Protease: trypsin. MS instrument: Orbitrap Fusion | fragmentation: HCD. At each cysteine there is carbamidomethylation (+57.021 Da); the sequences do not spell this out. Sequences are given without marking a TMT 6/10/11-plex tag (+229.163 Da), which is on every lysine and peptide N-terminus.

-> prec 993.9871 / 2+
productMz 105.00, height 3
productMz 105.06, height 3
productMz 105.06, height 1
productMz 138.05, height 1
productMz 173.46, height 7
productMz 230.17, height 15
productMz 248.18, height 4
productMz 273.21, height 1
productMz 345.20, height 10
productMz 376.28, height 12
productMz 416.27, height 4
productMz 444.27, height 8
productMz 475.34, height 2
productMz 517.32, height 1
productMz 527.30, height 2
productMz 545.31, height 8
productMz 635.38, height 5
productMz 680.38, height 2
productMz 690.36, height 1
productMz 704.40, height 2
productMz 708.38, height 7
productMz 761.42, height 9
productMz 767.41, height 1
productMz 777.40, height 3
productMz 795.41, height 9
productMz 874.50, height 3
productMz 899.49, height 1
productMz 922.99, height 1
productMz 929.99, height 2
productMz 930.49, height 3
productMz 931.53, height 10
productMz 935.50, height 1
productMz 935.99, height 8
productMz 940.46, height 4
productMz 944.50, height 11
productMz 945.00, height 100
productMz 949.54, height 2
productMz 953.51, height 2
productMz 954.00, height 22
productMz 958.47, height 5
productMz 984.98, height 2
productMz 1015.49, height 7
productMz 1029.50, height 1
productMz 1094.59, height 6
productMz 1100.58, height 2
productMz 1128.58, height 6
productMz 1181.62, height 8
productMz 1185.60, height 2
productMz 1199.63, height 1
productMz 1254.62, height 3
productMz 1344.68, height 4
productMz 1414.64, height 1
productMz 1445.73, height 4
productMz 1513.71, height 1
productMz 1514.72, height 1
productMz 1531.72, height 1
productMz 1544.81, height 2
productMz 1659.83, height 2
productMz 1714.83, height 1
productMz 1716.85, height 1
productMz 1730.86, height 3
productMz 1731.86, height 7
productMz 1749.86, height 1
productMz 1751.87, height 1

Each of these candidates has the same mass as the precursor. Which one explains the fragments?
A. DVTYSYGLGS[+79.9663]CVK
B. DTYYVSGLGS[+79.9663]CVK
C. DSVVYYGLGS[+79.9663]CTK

A = DVTYSYGLGS[+79.9663]CVK. The b and y ions that match come to 13 for A, 9 for B and 2 for C.

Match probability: 99%
Matched peaks: 376.28 (y1) | 475.34 (y2) | 635.38 (y3) | 1029.50 (y7) | 345.20 (b1) | 444.27 (b2) | 545.31 (b3) | 708.38 (b4) | 795.41 (b5) | 958.47 (b6) | 1015.49 (b7) | 1128.58 (b8) | 1185.60 (b9) | 704.40 (y4-H3PO4) | 761.42 (y5-H3PO4) | 874.50 (y6-H3PO4) | 931.53 (y7-H3PO4) | 1094.59 (y8-H3PO4) | 1181.62 (y9-H3PO4) | 1344.68 (y10-H3PO4) | 1445.73 (y11-H3PO4) | 1544.81 (y12-H3PO4) | 527.30 (b3-H2O) | 690.36 (b4-H2O) | 777.40 (b5-H2O) | 940.46 (b6-H2O) | 1254.62 (b10-H3PO4) | 1414.64 (b11-H3PO4) | 1513.71 (b12-H3PO4) | 416.27 (a2) | 517.32 (a3) | 680.38 (a4) | 767.41 (a5) | 1100.58 (a8) | 945.00 (precursor-H3PO4^2+) | 984.98 (precursor-H2O^2+) | 230.17 (tag ion) | 1514.72 (b12-H3PO4 13C)